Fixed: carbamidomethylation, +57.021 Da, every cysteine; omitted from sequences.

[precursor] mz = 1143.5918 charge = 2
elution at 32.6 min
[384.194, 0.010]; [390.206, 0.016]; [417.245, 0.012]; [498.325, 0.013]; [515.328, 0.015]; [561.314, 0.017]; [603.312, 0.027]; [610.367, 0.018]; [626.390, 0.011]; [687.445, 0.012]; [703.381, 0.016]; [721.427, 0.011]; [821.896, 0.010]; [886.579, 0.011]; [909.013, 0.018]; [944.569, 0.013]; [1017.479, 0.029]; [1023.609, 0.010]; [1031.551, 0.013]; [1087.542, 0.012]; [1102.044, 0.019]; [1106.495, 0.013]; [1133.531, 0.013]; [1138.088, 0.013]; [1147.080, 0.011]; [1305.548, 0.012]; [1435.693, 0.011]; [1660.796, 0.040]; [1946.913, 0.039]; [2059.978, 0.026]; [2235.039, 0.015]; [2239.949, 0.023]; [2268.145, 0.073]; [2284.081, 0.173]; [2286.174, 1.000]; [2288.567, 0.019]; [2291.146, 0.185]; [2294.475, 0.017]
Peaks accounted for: 417.245 [y3+] | 603.312 [y5+] | 626.390 [b6+] | 721.427 [b7-H2O+] | 821.896 [y15-H2O++] | 1017.479 [y9+] | 1660.796 [y15+] | 1946.913 [y18+] | 2059.978 [y19+] | 2286.174 [p+]
Potential peptides:
  ILLQGTP(ox)VAQMTEDAVDAERL	0.50
  ILLQGTPVAQM(ox)TEDAVDAERL	0.40
  something unlisted	0.10
Protein match: Complement C3 (C3, P01024); Residues: 980-1000; Organism: Homo sapiens; Precursor neutral mass: 2285.169 Da

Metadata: The material is from Homo sapiens. The protease here was trypsin. Measurements were performed with maXis as the instrument.